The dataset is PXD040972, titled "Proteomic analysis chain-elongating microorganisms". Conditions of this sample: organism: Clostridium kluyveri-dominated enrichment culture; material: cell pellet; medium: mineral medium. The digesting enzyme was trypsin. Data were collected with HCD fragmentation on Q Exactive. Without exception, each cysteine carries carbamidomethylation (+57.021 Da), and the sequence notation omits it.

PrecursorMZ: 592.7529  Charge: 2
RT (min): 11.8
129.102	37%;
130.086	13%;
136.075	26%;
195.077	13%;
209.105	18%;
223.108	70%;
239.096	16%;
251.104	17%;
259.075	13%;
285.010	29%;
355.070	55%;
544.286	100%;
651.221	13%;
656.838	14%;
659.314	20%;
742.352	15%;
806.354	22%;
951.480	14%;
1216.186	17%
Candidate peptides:
  SYQM[Oxidation]DPANSR [90%]
Elemental formula: C47H73N15O19S
Theoretical neutral mass: 1183.4928 Da
Explained intensity: 52%
Measured neutral mass: 1183.491 Da
Peak labels: 544.286 y5 | 659.314 y6 | 806.354 y7 | 251.104 b2 | 742.352 y7-CH4SO | 223.108 a2 | 136.075 immonium Y